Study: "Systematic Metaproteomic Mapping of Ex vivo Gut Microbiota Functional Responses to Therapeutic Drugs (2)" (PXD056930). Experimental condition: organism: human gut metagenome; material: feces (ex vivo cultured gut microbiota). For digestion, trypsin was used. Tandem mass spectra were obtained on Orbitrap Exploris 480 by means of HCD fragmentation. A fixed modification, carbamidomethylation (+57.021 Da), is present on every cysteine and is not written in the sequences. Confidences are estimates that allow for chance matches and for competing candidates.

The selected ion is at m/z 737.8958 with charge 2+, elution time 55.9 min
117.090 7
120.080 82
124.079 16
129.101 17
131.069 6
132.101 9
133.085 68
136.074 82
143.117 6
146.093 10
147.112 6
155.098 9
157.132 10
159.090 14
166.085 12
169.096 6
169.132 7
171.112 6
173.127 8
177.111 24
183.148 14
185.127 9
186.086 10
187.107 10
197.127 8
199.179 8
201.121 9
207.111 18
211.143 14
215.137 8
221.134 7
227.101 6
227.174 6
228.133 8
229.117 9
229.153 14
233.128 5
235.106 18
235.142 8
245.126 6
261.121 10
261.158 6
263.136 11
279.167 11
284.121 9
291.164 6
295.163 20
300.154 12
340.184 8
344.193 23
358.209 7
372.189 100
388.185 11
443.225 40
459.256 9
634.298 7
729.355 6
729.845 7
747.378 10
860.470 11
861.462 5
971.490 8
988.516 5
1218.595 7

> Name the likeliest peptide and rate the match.
[Gln->pyro-Glu]-QIYVQIIDDLSGK
Chance of being right: 99%

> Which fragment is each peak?
147.112 [y1], 291.164 [y3], 634.298 [y6], 747.378 [y7], 860.470 [y8], 988.516 [y9], 388.185 [b3], 129.101 [y1-H2O], 187.107 [y2-NH3], 971.490 [y9-NH3], 207.111 [b2-H2O], 197.127 [a2], 136.074 [immonium Y]

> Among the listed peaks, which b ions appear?
b3.